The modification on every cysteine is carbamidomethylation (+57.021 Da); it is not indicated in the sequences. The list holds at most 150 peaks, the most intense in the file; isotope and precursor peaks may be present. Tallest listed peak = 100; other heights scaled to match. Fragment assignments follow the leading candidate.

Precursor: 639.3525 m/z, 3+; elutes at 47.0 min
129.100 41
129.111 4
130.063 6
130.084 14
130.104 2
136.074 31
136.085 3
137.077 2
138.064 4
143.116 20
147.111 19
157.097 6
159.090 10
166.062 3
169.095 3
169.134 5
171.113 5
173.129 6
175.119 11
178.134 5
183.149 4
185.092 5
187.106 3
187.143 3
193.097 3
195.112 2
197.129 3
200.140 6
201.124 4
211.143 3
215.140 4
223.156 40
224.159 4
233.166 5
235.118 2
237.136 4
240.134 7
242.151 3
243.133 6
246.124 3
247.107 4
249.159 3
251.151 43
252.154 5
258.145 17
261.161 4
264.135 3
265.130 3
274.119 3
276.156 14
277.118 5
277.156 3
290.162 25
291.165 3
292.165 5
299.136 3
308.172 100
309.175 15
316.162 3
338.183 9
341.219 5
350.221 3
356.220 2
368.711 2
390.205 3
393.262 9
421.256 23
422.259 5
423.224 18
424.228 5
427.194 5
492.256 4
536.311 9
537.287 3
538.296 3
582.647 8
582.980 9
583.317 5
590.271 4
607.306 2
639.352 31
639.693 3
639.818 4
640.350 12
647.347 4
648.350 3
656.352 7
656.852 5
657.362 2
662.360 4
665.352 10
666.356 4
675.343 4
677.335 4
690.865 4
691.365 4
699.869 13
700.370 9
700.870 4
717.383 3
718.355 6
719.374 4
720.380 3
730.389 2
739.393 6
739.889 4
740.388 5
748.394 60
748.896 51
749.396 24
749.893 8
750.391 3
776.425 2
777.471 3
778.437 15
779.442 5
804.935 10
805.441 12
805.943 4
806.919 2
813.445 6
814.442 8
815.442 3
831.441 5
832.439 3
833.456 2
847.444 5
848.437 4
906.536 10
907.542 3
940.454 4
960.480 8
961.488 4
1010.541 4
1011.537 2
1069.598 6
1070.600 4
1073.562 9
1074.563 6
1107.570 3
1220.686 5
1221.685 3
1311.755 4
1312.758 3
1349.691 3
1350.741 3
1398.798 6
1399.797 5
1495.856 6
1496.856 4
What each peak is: b3 (308.172), y13++ (748.394), y13++ iso1 (748.896), int(HL) (251.151), int(HL-CO) (223.156), imm(Y) (136.074), p+++ (639.352), b3-H2O (290.162), y13++ iso2 (749.396), b4 (421.256), a2 (143.116), y1 (147.111), y3 (423.224), y2-H2O (258.145), b3 iso1 (309.175), y6 (778.437), y1-NH3 (130.084), y2 (276.156), y12++ (699.869), y14++ iso1 (805.441), y14++ (804.935), y5 (665.352), y7 (906.536), y12++ iso1 (700.370), y15+++ iso1 (582.980), y4 (536.311), a4 (393.262), y13++ iso3 (749.893), y15+++ (582.647), y11++ (656.352), int(IQ[Deamidated]) (243.133), y8 (1069.598), int(PS-CO) (157.097), y13-H2O++ (739.393), b9 (847.444), y6 iso1 (779.442), int(IF-CO) (233.166), int(FE) (277.118), b2 (171.113), int(PS) (185.092), y11++ iso1 (656.852), y13-H2O++ iso2 (740.388), int(YK) (292.165), y3 iso1 (424.228), int(HL) iso1 (252.154), int(PSGGQ) (427.194), b4 iso1 (422.259), y15+++ iso2 (583.317), int(IQ[Deamidated]-CO) (215.140), b13++ (690.865), int(VH) (237.136), int(LP-CO) (183.149), y8 iso1 (1070.600), y13-H2O++ iso1 (739.889), b7 (662.360), y12++ iso2 (700.870), int(HL-CO) iso1 (224.159), y14++ iso2 (805.943), int(IF) (261.161), y5-H2O (647.347), b13++ iso1 (691.365), y5 iso1 (666.356), p+++ iso1 (639.693), b3-H2O iso1 (291.165), y7 iso1 (907.542), int(PSGG) (299.136), y5-H2O iso1 (648.350), int(Q[Deamidated]IF) (390.205), int(LP) (211.143), int(VHL) (350.221), int(IQ[Deamidated]I) (356.220), imm(Y) iso1 (137.077)
Best match: AVHLPSGGQYKIQ[Deamidated]IFEK
Reliability: 0.99
PTMs: deamidation on Q13; Elemental formula: C89H138N22O25; Calculated monoisotopic mass: 1915.0203 Da; Precursor error: +8.0 ppm; Bond coverage: 14 of 16; From protein: Gamma-crystallin S (CRYGS, P22914); Position in protein: 85-101; Taxon: Homo sapiens; Precursor neutral mass: 1915.036 Da

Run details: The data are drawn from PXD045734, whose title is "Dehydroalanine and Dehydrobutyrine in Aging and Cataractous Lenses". Sample organism: Homo sapiens. Conditions of this sample: material: lens fiber cells; extract: urea-insoluble fraction; lens region: inner nucleus. Digestion was done with trypsin. The peptide ions were fragmented by HCD; the mass spectrometer was Q Exactive.